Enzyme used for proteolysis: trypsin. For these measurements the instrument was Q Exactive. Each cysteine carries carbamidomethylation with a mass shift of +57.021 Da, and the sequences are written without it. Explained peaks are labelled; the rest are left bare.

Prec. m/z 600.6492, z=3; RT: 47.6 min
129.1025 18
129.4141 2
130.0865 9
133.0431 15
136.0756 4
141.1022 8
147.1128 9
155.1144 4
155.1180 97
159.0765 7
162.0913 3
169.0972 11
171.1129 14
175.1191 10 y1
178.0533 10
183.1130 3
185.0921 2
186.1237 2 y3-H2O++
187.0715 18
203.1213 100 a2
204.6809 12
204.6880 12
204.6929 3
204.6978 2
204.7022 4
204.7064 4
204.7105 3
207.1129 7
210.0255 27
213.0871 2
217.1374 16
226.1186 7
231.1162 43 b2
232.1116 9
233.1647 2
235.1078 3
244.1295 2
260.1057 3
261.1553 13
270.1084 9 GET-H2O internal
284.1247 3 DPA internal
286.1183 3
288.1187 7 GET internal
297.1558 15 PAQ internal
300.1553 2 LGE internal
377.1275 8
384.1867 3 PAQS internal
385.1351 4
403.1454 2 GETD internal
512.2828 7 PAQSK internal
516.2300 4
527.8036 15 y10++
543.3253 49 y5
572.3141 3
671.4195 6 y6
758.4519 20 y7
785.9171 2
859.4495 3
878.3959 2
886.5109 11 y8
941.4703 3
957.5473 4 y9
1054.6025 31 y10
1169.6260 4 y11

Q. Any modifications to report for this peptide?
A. No.

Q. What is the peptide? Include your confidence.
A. {"VMLGETDPAQSKPGTIR": "secure"}

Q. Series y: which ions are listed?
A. y1, y5, y6, y7, y8, y9, y10 and y11.

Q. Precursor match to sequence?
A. The computed m/z is 600.6489; the error is therefore +0.6 ppm.

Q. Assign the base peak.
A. The annotation at m/z 203.1213 is a2, which stands for the first 2 residues (VM), charge 1+, minus CO.